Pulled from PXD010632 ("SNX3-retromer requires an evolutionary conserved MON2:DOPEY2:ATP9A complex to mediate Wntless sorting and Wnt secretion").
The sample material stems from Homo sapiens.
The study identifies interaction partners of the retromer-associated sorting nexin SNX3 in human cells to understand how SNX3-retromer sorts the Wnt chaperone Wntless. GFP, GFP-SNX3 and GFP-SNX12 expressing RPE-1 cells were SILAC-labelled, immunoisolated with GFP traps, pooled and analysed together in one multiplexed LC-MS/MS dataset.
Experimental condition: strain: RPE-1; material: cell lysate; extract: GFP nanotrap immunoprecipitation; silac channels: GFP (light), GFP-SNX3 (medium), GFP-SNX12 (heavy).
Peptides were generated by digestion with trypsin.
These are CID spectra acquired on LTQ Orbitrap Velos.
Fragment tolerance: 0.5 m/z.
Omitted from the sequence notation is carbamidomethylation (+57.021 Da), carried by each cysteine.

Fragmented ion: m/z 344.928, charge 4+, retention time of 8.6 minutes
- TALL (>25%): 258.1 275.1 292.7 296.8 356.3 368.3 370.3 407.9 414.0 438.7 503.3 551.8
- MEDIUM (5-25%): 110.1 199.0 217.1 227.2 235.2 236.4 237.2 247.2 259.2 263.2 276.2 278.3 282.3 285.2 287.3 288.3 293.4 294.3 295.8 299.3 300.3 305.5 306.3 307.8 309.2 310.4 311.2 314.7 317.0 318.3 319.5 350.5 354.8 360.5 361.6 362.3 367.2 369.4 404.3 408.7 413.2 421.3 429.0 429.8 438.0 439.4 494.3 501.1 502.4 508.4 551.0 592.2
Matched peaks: imm(H) 110.1, b2 275.1, y2 282.3, y5^2+ 296.8, y9^3+ 368.3, y6^2+ 370.3, y10^3+ 414.0, y7^2+ 438.7, b4 501.1, y8^2+ 503.3, y9^2+ 551.8, y5 592.2
Best candidate: HHPEHFSGR[+10.0083]PR[+10.0083]
Conf.: 0.99
Could also be: none in contention
Chemical formula: C47[13C]12H85N15[15N]8O15
Monoisotopic mass: 1375.6761 Da
Share of listed intensity explained: 41%
Bond coverage: 7 of 10
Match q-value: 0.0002
Source protein: Fibronectin (FN1, P02751)
Protein positions: 1483-1493
Organism: Homo sapiens
Observed mass: 1375.683 Da